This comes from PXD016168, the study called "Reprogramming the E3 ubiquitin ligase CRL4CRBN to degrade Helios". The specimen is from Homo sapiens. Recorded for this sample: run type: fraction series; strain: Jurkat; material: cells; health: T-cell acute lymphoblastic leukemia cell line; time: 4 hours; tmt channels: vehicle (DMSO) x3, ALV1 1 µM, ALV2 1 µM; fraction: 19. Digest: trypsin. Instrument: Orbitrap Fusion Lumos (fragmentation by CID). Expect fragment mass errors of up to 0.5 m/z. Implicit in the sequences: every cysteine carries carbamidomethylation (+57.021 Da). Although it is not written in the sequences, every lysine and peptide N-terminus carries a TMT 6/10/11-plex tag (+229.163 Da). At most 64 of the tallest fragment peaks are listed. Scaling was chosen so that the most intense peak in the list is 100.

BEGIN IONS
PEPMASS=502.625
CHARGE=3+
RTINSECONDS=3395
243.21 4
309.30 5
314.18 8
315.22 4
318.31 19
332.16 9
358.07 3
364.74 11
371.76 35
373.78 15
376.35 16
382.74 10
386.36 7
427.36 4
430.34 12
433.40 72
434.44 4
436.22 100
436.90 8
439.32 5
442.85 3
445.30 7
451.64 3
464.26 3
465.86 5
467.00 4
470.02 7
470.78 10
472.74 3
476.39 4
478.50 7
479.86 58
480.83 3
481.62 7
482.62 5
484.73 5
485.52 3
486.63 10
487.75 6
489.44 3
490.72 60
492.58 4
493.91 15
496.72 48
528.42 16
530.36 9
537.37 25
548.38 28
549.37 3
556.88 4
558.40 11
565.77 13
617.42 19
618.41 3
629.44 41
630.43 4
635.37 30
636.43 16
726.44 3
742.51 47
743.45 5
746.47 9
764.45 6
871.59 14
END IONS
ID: QSLAIESDGK (high)
Formula: C59[13C]8H114N14[15N]2O22
Monoisotopic mass: 1504.8503 Da
Intensity explained: 74%
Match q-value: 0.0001
Protein match: Phosphatidylcholine transfer protein (PCTP, Q9UKL6)
Residues: 157-166
Observed mass: 1504.853 Da
Peak labels:
- 376.35: y1
- 433.40: y2
- 548.38: y3
- 635.37: y4
- 318.31: y4^2
- 764.45: y5
- 382.74: y5^2
- 439.32: y6^2
- 445.30: b2
- 558.40: b3
- 629.44: b4
- 742.51: b5
- 371.76: b5^2
- 871.59: b6
- 436.22: b6^2
- 479.86: b7^2
- 537.37: b8^2
- 617.42: y4-H2O
- 746.47: y5-H2O
- 373.78: y5-H2O^2
- 430.34: y6-H2O^2
- 470.78: b7-H2O^2
- 528.42: b8-H2O^2
- 530.36: a3 or y3-H2O
- 496.72: parent-H2O^3
- 434.44: y2 isotope
- 549.37: y3 isotope
- 630.43: b4 isotope
- 636.43: y4 isotope
- 743.45: b5 isotope